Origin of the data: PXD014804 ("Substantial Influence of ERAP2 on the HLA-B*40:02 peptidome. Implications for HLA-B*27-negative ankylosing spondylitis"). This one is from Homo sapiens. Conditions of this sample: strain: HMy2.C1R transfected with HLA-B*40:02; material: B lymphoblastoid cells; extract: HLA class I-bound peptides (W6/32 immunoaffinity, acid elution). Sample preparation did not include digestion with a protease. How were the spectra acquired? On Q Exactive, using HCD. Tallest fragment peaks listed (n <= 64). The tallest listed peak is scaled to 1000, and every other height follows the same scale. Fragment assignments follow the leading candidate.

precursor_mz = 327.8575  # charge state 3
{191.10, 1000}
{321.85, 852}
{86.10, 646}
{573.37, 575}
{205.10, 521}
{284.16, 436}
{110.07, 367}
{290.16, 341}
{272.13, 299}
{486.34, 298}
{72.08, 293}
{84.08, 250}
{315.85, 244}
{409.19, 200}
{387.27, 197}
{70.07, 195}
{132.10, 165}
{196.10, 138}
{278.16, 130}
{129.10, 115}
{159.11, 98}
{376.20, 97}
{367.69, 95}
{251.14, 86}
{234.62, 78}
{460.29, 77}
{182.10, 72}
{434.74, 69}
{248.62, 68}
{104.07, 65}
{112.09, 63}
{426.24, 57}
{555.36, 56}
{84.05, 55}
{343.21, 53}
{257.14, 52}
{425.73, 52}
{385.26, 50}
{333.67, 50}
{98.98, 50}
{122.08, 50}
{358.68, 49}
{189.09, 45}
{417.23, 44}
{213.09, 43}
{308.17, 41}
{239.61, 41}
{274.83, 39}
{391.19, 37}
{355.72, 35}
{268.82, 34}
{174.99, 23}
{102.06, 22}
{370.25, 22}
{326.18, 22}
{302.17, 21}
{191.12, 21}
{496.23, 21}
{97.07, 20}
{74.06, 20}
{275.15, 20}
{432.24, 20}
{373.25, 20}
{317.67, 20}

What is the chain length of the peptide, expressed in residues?
The peptide is 8 residues long.

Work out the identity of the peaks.
132.10	y1
387.27	y3
486.34	y4
573.37	y5
355.72	y6^2+
272.13	b2
409.19	b3
205.10	b3^2+
496.23	b4
248.62	b4^2+
376.20	b6^2+
425.73	b7^2+
370.25	y3-NH3
555.36	y5-H2O
391.19	b3-H2O
196.10	b3-H2O^2+
239.61	b4-H2O^2+
367.69	b6-NH3^2+
417.23	b7-NH3^2+
321.85	parent-H2O^3+
343.21	internal SVR
72.08	immonium V
86.10	immonium L/I
110.07	immonium H
112.09	immonium R-NH3
426.24	b7^2+ iso1

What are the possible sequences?
RDHSVRVL
Reliability: 99%
Other candidates: -

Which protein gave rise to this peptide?
Lipid droplet-regulating VLDL assembly factor AUP1 (AUP1, Q9Y679), residues 85 to 92.

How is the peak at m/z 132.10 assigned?
Ion y1 is the peak at m/z 132.10: the last residue (L), charge 1+.

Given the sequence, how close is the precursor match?
The mass error is -0.9 ppm, as the calculated m/z is 327.8578.

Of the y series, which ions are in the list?
y1, y3, y4, y5 and y6.